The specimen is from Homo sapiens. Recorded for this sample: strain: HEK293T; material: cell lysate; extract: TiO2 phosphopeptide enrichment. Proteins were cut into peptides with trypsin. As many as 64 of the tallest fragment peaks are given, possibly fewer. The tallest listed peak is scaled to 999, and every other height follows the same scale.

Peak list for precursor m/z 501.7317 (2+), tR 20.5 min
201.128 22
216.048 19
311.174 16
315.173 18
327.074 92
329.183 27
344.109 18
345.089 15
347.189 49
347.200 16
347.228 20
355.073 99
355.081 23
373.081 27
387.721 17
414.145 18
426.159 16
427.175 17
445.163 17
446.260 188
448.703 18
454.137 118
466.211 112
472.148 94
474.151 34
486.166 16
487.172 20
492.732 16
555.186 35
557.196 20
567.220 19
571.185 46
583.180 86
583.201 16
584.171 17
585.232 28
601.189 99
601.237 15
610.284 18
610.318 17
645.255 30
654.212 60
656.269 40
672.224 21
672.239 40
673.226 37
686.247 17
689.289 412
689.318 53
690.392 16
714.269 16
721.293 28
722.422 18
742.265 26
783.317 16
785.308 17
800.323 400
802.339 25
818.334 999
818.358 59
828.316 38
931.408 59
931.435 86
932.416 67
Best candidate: ALEY(ph)VEAK
Confidence in the match: 0.99
Mods: phosphorylation on Y4
Calculated mass: 1001.4471 Da
Mass error: +1.8 ppm
Share of listed intensity explained: 67%
Source protein: Protein RRP5 homolog (PDCD11, Q14690)
Residues: 1858-1865
Explained peaks: 818.334: y6, 689.289: y5, 800.323: y6-H2O, 446.260: y4, 454.137: int(EY(ph)V-H2O), 466.211: y7^2, 601.189: int(EY(ph)VE), 472.148: int(EY(ph)V), 932.416: y7 iso1, 931.408: y7, 347.189: y3, 656.269: b5, 585.232: int(LEY(ph)V), 373.081: int(EY(ph)), 329.183: y3-H2O, 557.196: b4, 785.308: b6, 492.732: precursor-H2O^2, 486.166: int(LEY(ph))